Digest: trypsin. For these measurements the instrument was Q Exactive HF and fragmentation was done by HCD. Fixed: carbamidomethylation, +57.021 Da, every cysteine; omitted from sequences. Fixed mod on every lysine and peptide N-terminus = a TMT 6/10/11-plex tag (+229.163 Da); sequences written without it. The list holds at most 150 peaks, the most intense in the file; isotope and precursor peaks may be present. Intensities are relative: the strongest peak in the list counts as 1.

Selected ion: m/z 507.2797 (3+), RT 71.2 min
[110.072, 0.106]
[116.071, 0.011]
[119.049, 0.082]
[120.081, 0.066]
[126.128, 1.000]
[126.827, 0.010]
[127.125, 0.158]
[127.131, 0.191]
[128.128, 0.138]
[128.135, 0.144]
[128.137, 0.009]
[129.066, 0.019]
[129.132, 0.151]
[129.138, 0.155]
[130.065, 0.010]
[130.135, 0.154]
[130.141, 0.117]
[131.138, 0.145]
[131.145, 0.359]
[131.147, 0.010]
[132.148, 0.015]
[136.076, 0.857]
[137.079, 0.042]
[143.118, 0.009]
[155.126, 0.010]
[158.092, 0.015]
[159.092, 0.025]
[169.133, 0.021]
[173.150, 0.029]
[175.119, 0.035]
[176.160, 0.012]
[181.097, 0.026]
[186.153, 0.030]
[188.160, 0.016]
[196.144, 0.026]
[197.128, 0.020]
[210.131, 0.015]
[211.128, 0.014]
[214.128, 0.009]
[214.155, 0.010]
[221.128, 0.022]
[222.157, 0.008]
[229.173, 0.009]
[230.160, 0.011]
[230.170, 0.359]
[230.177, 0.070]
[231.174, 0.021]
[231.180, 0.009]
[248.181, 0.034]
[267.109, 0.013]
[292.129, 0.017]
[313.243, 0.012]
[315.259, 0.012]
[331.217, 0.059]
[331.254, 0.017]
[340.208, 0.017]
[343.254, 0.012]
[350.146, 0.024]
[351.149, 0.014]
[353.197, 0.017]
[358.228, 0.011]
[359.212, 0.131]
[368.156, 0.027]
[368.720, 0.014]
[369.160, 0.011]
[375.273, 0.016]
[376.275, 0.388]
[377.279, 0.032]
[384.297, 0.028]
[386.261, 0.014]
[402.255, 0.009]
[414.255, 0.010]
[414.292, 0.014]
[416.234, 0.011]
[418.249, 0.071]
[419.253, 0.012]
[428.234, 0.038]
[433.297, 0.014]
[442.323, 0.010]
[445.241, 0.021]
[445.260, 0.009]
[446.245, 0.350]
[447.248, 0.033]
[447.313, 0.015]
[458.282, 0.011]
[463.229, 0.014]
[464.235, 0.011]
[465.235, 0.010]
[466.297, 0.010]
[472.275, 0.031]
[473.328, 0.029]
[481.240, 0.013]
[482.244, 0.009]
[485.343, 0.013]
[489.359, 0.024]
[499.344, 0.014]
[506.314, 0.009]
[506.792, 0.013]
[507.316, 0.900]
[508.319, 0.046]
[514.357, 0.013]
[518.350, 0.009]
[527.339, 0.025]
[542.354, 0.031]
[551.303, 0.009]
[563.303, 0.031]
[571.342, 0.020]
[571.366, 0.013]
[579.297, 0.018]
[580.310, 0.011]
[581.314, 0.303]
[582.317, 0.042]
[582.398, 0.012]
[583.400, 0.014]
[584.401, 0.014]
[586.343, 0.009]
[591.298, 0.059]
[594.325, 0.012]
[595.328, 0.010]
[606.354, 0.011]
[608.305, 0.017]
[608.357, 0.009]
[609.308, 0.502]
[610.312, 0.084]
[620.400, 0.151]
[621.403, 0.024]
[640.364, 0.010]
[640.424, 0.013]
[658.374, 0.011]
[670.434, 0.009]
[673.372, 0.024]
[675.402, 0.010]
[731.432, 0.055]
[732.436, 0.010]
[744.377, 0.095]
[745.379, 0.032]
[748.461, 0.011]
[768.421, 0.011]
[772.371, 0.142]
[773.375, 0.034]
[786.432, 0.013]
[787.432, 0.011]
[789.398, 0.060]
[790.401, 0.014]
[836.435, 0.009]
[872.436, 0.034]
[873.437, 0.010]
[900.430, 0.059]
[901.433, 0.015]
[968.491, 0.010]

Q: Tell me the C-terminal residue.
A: K (lysine).

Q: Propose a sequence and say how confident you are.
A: ESYYQLMK, high

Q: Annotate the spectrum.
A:
mz,ion
126.128,tag reporter
127.125,tag reporter
127.131,tag reporter
128.128,tag reporter
128.135,tag reporter
128.137,tag reporter
129.132,tag reporter
129.138,tag reporter
130.135,tag reporter
130.141,tag reporter
131.138,tag reporter
131.145,tag reporter
131.147,tag reporter
132.148,tag reporter M+1
136.076,Y immonium
137.079,Y immonium M+1
230.170,whole tag
231.174,whole tag M+1
292.129,int(YQ)
331.217,a1
359.212,b1
376.275,y1
377.279,y1 M+1
418.249,a2
419.253,a2 M+1
428.234,b2-H2O
446.245,b2
447.248,b2 M+1
581.314,y7(2+)
591.298,b3-H2O
609.308,b3
610.312,b3 M+1
620.400,y3
621.403,y3 M+1
731.432,y4-NH3
732.436,y4-NH3 M+1
744.377,a4
745.379,a4 M+1
748.461,y4
772.371,b4
773.375,b4 M+1
872.436,a5
873.437,a5 M+1
900.430,b5
901.433,b5 M+1